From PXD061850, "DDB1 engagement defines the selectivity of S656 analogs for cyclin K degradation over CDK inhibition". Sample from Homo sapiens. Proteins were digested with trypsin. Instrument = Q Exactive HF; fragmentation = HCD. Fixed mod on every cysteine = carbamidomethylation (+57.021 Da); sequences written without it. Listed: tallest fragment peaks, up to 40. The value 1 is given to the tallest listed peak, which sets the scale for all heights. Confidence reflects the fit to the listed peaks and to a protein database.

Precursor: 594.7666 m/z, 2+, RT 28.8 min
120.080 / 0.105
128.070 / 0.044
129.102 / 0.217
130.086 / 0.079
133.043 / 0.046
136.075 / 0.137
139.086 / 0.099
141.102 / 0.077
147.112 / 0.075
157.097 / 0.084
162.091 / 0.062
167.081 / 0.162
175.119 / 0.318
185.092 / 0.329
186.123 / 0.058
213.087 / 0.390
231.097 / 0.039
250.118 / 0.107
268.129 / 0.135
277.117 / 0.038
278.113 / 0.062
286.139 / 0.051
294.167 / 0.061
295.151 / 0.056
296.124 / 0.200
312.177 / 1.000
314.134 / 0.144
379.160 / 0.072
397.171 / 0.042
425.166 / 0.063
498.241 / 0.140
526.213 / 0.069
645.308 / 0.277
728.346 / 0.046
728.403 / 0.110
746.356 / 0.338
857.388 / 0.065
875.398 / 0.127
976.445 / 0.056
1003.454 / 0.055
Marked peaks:
y1: 175.119
y2: 312.177
y4: 498.241
y5: 645.308
y6: 746.356
y7: 875.398
y8: 976.445
b2: 213.087
b3: 314.134
y2-H2O: 294.167
y2-NH3: 295.151
y6-H2O: 728.346
y7-H2O: 857.388
b3-H2O: 296.124
b4-H2O: 425.166
b5-H2O: 526.213
a1: 128.070
a2: 185.092
a3: 286.139
internal TE: 231.097
immonium F: 120.080
Interpretation: [Delta:H(2)C(2)]-EGTETFADHR (90%)
Modified residues: an acetaldehyde adduct on the N-terminus
Mass error: -1.7 ppm
Explained intensity: 70%
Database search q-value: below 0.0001
Neutral mass: 1187.519 Da
Order not shown by the fragments: E1-G2, A7-D8